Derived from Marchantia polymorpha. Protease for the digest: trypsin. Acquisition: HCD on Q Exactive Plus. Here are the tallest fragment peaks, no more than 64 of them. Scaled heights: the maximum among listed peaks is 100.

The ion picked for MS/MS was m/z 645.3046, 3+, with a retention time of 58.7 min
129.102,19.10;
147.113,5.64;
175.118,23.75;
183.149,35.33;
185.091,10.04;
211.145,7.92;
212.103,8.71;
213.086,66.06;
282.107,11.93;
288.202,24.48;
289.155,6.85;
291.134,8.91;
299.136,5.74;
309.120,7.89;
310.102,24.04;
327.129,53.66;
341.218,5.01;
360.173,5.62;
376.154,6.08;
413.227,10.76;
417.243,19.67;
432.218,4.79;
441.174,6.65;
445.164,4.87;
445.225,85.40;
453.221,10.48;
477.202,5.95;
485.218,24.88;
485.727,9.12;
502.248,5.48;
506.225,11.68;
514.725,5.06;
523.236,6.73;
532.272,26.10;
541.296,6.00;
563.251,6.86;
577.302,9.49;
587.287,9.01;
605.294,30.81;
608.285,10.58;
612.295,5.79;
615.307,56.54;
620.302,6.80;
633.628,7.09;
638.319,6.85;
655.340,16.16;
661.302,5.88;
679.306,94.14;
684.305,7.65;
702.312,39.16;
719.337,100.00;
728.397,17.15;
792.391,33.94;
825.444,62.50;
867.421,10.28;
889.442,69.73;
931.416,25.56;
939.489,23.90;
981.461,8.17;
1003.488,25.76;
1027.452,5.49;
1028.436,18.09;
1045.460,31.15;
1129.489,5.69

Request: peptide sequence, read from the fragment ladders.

The neutral mass of the precursor (m/z 645.3046, 3+) is 1932.892 Da.

y series | from C-terminus | start H2O + H+ (19.018):
y1 175.118: +156.100 = R
y2 288.202: +113.084 = L/I
y3 417.243: +129.041 = E
y4 532.272: +115.029 = D
y5 679.306: +147.034 = M(+15.99)
y6 792.391: +113.085 = L/I
y7 889.442: +97.051 = P
y8 1003.488: +114.046 = N
Remaining mass between the last y ion and MH+: 930.41 = unidentified residues

From the N-terminus, the b series, with one proton (1.007) as its origin:
b? 506.225: +505.218 = unidentified residues
b? 605.294: +99.069 = V
b? 719.337: +114.043 = N
b? 931.416: +212.079 = a gap that could be D + P
b? 1045.460: +114.044 = N

The steps fix [505.218]VN[212.079]NPLM(ox)DELR, where a mass stands for residues that they leave open. Leu and Ile weigh the same, so both are written L.

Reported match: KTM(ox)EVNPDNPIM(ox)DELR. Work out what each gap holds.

505.218 Da is KTM(ox)E, whose residues add up to 505.221.
212.079 Da is PD, whose residues add up to 212.080.
Total: 1932.892 Da calculated, 1932.892 Da from the precursor.

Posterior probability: 99%
Assignments: 175.12 [y1] | 288.20 [y2] | 417.24 [y3] | 532.27 [y4] | 679.31 [y5] | 792.39 [y6] | 889.44 [y7] | 445.23 [y7(2+)] | 1003.49 [y8] | 502.25 [y8(2+)] | 608.29 [y10(2+)] | 506.23 [b4] | 605.29 [b5] | 719.34 [b6] | 360.17 [b6(2+)] | 931.42 [b8] | 1045.46 [b9] | 523.24 [b9(2+)] | 615.31 [y5-CH4SO] | 728.40 [y6-CH4SO] | 825.44 [y7-CH4SO] | 413.23 [y7-CH4SO(2+)] | 939.49 [y8-CH4SO] | 541.30 [b5-CH4SO] | 587.29 [b5-H2O] | 655.34 [b6-CH4SO] | 702.31 [b6-NH3] | 867.42 [b8-CH4SO] | 981.46 [b9-CH4SO] | 1027.45 [b9-H2O] | 1028.44 [b9-NH3] | 514.73 [b9-NH3(2+)] | 563.25 [b10-NH3(2+)] | 577.30 [a5] | 183.15 [internal PI-CO] | 185.09 [internal PD-CO] | 211.15 [internal PI] | 212.10 [internal NP] | 213.09 [internal PD] | 327.13 [internal NPD] | 376.15 [internal M(ox)EV] | 441.17 [internal NPDN] | 477.20 [internal TM(ox)EV]